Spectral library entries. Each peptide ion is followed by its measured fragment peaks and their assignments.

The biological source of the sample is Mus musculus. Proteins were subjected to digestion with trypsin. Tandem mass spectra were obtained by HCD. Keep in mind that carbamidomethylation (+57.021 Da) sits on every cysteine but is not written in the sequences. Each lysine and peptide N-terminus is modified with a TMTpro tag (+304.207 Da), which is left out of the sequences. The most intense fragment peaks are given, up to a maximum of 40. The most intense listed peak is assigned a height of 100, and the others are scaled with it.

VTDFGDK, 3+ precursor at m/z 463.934
120.081	100% = imm. F
145.061	2% = internal-GD-CO
173.056	2% = internal-GD
177.102	2% = internal-FG-CO
188.648	3%
194.648	1%
199.072	1% = internal-TD-H2O
205.097	2% = internal-FG
217.082	1% = internal-TD
226.164	1% = y1 2+
230.171	1%
232.177	1%
233.181	2%
235.108	4%
244.164	1%
283.678	2% = y2 2+
305.215	8% = intact tag
318.145	2%
320.125	2% = internal-DFG
376.288	3% = a1
388.289	4%
404.283	15% = b1
450.318	1%
451.320	33% = y1
461.305	2%
487.321	4% = b2-H2O
505.331	6% = b2
548.337	1% = y2-H2O
548.374	1%
566.347	20% = y2
602.348	2% = b3-H2O
605.359	2% = y3-H2O
619.355	3%
620.356	82% = b3
623.368	29% = y3
739.432	2% = a4
767.427	4% = b4
770.438	2% = y4
806.438	1% = b5-H2O
824.449	3% = b5
Match confidence: near certain, 99%

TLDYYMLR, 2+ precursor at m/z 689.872
135.290	3%
135.401	4%
136.076	22% = imm. Y
158.092	4% = y1-NH3
175.119	31% = y1
230.170	3%
232.177	4%
233.180	4%
271.177	6% = y2-NH3
288.203	3% = y2
402.218	7% = y3-NH3
406.262	5% = b1
451.320	9%
564.404	6%
634.374	37% = b3
680.866	3% = p-H2O 2+
695.822	7%
745.370	83% = y5
791.532	3%
797.436	23% = b4
932.502	4% = a5
953.492	6%
953.997	12%
960.500	24% = b5
973.482	6% = y7
1074.527	4%
1091.540	14% = b6
1146.561	4%
1147.566	4%
1149.575	4%
1200.578	10%
1204.613	6%
1206.594	5%
1216.602	13%
1217.601	70%
1218.600	100%
1221.611	24%
1223.619	27%
1246.597	5%
1247.602	9%
Match confidence: near certain, 99%

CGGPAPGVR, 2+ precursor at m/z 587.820
155.082	5%
158.092	3% = y1-NH3
175.119	25% = y1
230.170	6%
233.179	3%
254.150	5% = internal-PGV
368.230	3%
411.235	24% = y4-NH3
428.262	11% = y4
465.246	8% = b1
522.268	3% = b2
542.314	4%
566.810	2%
578.816	8% = p-H2O 2+
579.287	12% = b3
596.350	4% = y6
653.373	4% = y7
710.394	17% = y8
719.384	10% = a5
747.379	45% = b5
870.427	8%
901.453	8% = b7
942.459	7%
945.469	11%
972.530	4% = a8
995.478	3%
996.470	9%
1000.527	11% = b8
1001.484	3%
1002.487	6%
1012.499	34%
1013.496	100%
1017.507	48%
1018.510	51%
1019.514	74%
1040.492	3%
1041.491	7%
1045.499	3%
1046.505	4%
1048.510	4%
Match confidence: near certain, 99%

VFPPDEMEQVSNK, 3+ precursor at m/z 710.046
167.082	15%
185.092	12%
234.108	20%
240.098	8%
261.090	7% = internal-EM
280.166	12%
298.176	7%
305.214	7% = intact tag
310.140	7% = internal-PPD
381.213	7%
388.288	7%
399.224	12%
404.283	30% = b1
439.182	17% = internal-PPDE
451.320	17% = y1
495.268	12%
503.351	6%
531.278	27%
551.352	73% = b2
565.364	18% = y2
618.378	15%
635.367	7% = y3-NH3
648.404	6% = b3
652.395	67% = y3
687.401	8%
699.265	11% = internal-PPDEME
705.410	26%
751.464	20% = y4
790.500	8%
800.485	7%
818.494	42%
827.323	9%
860.483	16% = b5
888.529	14%
889.531	100%
989.527	47% = b6
1055.606	10%
1073.616	7%
1120.567	13% = b7
1249.611	13% = b8
Match confidence: near certain, 99%

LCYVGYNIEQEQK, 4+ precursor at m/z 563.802
136.076	100% = imm. Y
193.097	12% = internal-GY-CO
200.139	8% = internal-NI-CO
221.092	6% = internal-GY
228.134	5% = internal-NI
235.144	4%
240.098	10% = internal-EQ-H2O
241.082	4%
258.109	6% = internal-EQ
278.114	8% = internal-YN
281.680	4% = y2-NH3 2+
289.668	5%
305.215	6% = intact tag
335.135	16% = internal-GYN
388.288	5%
409.738	5% = y4-H2O 2+
418.299	20% = b1
420.224	5%
435.325	6%
448.219	5% = internal-GYNI
451.320	46% = y1
487.320	16%
578.329	59% = b2
579.379	24% = y2
644.341	4%
650.384	4%
690.411	5% = y3-H2O
708.422	22% = y3
713.398	11% = a3
740.390	4%
741.393	68% = b3
819.454	8% = y4-NH3
836.480	16% = y4
840.462	14% = b4
897.483	20% = b5
947.512	5% = y5-H2O
948.500	4% = y5-NH3
965.523	18% = y5
1060.544	4% = b6
1174.588	6% = b7
Match confidence: near certain, 99%